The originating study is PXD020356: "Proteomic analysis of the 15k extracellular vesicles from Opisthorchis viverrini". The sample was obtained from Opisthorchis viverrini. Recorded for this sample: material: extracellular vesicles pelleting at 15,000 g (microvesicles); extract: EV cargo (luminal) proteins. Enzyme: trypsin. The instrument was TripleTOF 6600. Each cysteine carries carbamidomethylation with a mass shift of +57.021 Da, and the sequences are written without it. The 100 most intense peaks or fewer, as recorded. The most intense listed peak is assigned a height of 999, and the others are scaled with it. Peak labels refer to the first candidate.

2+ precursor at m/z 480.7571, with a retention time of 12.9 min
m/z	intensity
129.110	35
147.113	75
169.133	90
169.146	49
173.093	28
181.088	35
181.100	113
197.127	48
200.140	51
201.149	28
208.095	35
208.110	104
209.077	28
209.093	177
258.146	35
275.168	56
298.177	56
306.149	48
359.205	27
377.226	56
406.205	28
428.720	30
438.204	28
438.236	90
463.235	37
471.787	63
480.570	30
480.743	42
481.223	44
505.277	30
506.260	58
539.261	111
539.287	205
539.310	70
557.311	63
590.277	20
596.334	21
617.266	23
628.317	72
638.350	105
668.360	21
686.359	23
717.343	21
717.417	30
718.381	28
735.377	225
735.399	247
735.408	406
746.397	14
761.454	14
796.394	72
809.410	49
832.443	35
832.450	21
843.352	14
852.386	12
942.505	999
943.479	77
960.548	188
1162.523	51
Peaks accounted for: y1 147.113, b2-H2O 208.110, b2-NH3 209.093, y2-NH3 258.146, y2 275.168, internal PVT 298.177, b3-NH3 306.149, y6-H2O 2+ 359.205, y3 438.236, b5-H2O 505.277, b5-NH3 506.260, y4 539.287, y5 638.350, b6 686.359, y6-NH3 718.381, y6 735.408, b7-H2O 796.394, y7 832.450
Best hit: QPPVTYQK
Conf.: 99%
Lower-ranked matches: none
Modified residues: none | Precursor error: -8.3 ppm | Intensity explained: 33% | Cleavages seen: 7 of 7 | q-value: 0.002 | Taxon: Opisthorchis viverrini | Measured neutral mass: 959.500 Da